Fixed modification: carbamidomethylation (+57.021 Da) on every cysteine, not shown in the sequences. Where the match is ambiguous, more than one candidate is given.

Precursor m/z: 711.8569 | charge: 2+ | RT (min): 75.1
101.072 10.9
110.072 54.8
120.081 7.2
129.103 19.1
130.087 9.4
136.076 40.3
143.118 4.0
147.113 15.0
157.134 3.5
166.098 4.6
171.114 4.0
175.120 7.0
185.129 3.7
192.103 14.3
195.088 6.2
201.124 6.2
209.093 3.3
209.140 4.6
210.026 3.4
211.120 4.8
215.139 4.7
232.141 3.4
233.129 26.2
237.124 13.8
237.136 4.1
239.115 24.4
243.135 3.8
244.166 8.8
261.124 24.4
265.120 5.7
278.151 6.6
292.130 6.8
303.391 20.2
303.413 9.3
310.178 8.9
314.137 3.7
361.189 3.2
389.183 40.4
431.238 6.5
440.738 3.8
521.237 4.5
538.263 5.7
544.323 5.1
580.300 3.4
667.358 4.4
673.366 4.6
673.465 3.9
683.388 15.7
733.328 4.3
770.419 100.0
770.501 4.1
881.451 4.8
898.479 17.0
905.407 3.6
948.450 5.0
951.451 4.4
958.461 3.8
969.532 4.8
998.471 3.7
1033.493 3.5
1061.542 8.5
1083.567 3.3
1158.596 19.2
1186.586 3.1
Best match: YTPYQPEIAQGR
Chance of being right: 99%
PTMs: none; Elemental formula: C64H95N17O20; Theoretical neutral mass: 1421.6939 Da; Precursor mass error: +3.7 ppm; Cleavages seen: 9 of 11; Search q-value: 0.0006; Source protein: Glycine cleavage system P protein (Gldc, Q9VH09); Species: Drosophila melanogaster; Measured neutral mass: 1421.699 Da; Termini: one end was not made by the enzyme; Order not fixed by the main ion series: Y1-T2, A9-Q10
Labelled peaks:
immonium Q: 101.072
immonium Y: 136.076
y(1): 175.120
y(2): 232.141
a(2): 237.124
b(2): 265.120
internal PYQ: 389.183
y(4): 431.238
y(8)-H2O²⁺: 440.738
y(5): 544.323
y(6): 673.366
b(6)-NH3: 733.328
y(7): 770.419
y(8)-NH3: 881.451
y(8): 898.479
y(9): 1061.542
y(10): 1158.596

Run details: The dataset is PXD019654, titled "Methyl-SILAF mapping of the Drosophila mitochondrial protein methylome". organism=Drosophila melanogaster. The proteins underwent trypsin digestion. The fragments were produced by HCD.